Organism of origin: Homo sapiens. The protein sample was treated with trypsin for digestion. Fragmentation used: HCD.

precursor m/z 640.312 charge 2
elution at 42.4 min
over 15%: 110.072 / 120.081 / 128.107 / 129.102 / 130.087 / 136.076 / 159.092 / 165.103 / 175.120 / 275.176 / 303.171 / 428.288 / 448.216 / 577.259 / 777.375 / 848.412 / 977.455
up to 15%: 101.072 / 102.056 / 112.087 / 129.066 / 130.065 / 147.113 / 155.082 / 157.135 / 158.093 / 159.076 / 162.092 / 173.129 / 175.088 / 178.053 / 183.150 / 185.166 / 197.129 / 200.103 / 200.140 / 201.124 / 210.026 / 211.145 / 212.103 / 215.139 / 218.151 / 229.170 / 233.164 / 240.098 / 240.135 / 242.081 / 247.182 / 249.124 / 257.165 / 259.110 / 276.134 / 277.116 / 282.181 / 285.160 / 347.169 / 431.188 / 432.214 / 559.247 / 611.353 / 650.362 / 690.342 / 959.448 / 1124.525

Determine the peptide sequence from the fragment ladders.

Precursor at m/z 640.312 and 2+, hence neutral mass 1278.609 Da.

y fragments, read from the C-terminus, starting with one water and one proton (19.018):
y1 175.120: +156.102 = R
y3 347.169: +172.049 = tentatively D + G, order unknown
y4 448.216: +101.047 = T
y5 577.259: +129.043 = E
y6 690.342: +113.083 = L/I
y7 777.375: +87.033 = S
y8 848.412: +71.037 = A
y9 977.455: +129.043 = E
y10 1124.525: +147.070 = F
Last y -> MH+ (whole peptide): 155.09 = L/I with the terminal +42.01

b series, read from the N-terminus, starting from a proton (1.007):
b? 303.171: +302.164 = a gap of unknown composition
b? 432.214: +129.043 = E

Putting the steps together: (+42.01)-LFEASLET[172.049]R. This is not a full sequence. L stands for leucine or isoleucine, which have the same mass.

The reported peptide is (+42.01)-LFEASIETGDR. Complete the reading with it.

172.049: GD, 172.048 by calculation
Its calculated mass is 1278.609 Da, and the precursor gives 1278.609.

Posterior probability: 0.99
What each peak is: [(102.056, "imm(E)"), (112.087, "imm(R-NH3)"), (120.081, "imm(F)"), (128.107, "a1"), (158.093, "y1-NH3"), (159.076, "internal-AS"), (173.129, "internal-SI-CO"), (175.120, "y1"), (201.124, "internal-SI"), (275.176, "a2"), (285.160, "b2-H2O"), (303.171, "b2"), (347.169, "y3"), (431.188, "y4-NH3"), (432.214, "b3"), (448.216, "y4"), (559.247, "y5-H2O"), (577.259, "y5"), (690.342, "y6"), (777.375, "y7"), (848.412, "y8"), (959.448, "y9-H2O"), (977.455, "y9"), (1124.525, "y10")]